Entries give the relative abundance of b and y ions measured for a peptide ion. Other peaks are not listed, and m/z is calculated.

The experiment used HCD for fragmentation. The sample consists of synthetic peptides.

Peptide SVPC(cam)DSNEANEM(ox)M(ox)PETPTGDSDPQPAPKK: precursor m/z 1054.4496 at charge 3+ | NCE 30
147.11  5 = y1, 187.11  17 = b2,
372.26  23 = y3, 383.23  20 = y7++,
484.26  3 = y9++, 540.35  38 = y5,
669.34  39 = y13++, 719.86  22 = y14++,
765.46  100 = y7, 832.91  36 = y16++,
880.49  3 = y8, 906.43  9 = y17++,
967.52  11 = y9, 979.95  6 = y18++,
1044.47  5 = y19++, 1101.49  7 = y20++,
1137.01  6 = y21++, 1139.57  11 = y11,
1240.62  6 = y12, 1302.07  4 = y24++,
1337.67  65 = y13, 1359.58  5 = y25++,
1438.72  15 = y14, 1488.12  11 = y27++,
1664.81  17 = y16

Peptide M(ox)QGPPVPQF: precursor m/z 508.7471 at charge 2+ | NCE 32
166.09  82 = y1, 276.10  17 = b2,
294.14  18 = y2, 333.12  17 = b3,
391.20  97 = y3, 430.18  8 = b4,
527.23  7 = b5, 626.30  100 = b6,
684.37  3 = y6, 723.35  3 = b7,
851.41  3 = b8

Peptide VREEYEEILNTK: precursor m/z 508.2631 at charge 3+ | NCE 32
147.11  10 = y1, 193.11  1 = b3++,
238.15  3 = y4++, 248.16  33 = y2,
256.18  7 = b2, 257.63  4 = b4++,
294.69  6 = y5++, 339.17  3 = b5++,
362.20  52 = y3, 385.22  8 = b3,
403.69  4 = b6++, 475.29  92 = y4,
514.26  100 = b4, 581.29  1 = b9++,
588.37  47 = y5, 677.33  63 = b5,
712.36  1 = y11++, 717.41  39 = y6,
806.37  36 = b6, 846.46  7 = y7,
935.41  36 = b7, 1009.52  1 = y8,
1048.49  3 = b8, 1161.58  1 = b9

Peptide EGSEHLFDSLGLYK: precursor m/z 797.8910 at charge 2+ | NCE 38
147.11  96 = y1, 187.07  5 = b2,
310.18  100 = y2, 480.28  8 = y4,
540.20  27 = b5, 653.29  11 = b6,
680.40  9 = y6, 915.38  8 = b8,
942.49  11 = y8, 1172.52  7 = b11

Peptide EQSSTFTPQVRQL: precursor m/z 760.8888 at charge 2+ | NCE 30
258.11  20 = b2, 345.14  3 = b3,
370.72  3 = y6++, 416.26  15 = y3,
421.25  1 = y7++, 515.33  6 = y4,
643.39  3 = y5, 695.34  1 = b12++,
740.44  100 = y6, 781.34  1 = b7,
841.49  39 = y7, 988.56  44 = y8,
1089.61  18 = y9, 1176.64  13 = y10,
1261.62  1 = b11, 1263.67  29 = y11

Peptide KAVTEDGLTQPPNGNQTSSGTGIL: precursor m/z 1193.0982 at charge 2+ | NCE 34
200.14  4 = b2, 245.19  3 = y2,
299.21  17 = b3, 302.21  2 = y3,
400.26  9 = b4, 460.28  2 = y5,
529.30  20 = b5, 547.31  6 = y6,
634.34  5 = y7, 644.33  31 = b6,
701.35  8 = b7, 735.39  4 = y8,
814.43  37 = b8, 825.91  3 = b16++,
915.48  28 = b9, 1034.51  3 = y11,
1043.54  100 = b10, 1140.59  5 = b11,
1245.61  6 = y13, 1342.66  72 = y14

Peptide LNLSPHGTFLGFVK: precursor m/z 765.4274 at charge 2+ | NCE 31
147.11  29 = y1, 228.13  100 = b2,
246.18  23 = y2, 341.22  27 = b3,
393.25  4 = y3, 428.25  10 = b4,
450.27  15 = y4, 484.25  2 = b9++,
503.28  47 = y9++, 525.30  1 = b5,
551.81  41 = y10++, 563.36  8 = y5,
569.31  2 = b11++, 595.32  16 = y11++,
651.86  10 = y12++, 662.36  7 = b6,
708.89  13 = y13++, 710.42  7 = y6,
719.38  2 = b7, 811.47  8 = y7,
820.43  4 = b8, 868.49  43 = y8,
967.50  6 = b9, 1005.55  24 = y9,
1080.58  6 = b10, 1102.60  91 = y10,
1137.61  21 = b11, 1189.64  23 = y11,
1284.67  20 = b12, 1302.72  8 = y12,
1383.74  7 = b13, 1416.76  2 = y13

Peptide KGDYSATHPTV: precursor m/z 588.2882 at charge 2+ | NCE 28
110.07  2 = imm H, 118.09  1 = y1,
186.12  3 = b2, 219.13  7 = y2,
301.15  8 = b3, 316.19  100 = y3,
430.70  16 = b8++, 438.22  1 = y8++,
453.25  5 = y4, 464.21  3 = b4,
479.22  5 = b9++, 529.75  47 = b10++,
551.25  2 = b5, 554.29  2 = y5,
622.28  3 = b6, 625.33  3 = y6,
712.36  6 = y7, 723.33  7 = b7,
860.39  84 = b8, 875.43  6 = y8,
990.45  3 = y9, 1047.47  17 = y10

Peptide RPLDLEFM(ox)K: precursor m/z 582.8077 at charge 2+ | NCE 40
147.11  91 = y1, 294.15  19 = y2,
298.18  4 = b5++, 367.25  7 = b3,
456.23  4 = y7++, 482.27  61 = b4,
595.36  25 = b5, 724.40  100 = b6,
798.37  5 = y6, 871.47  41 = b7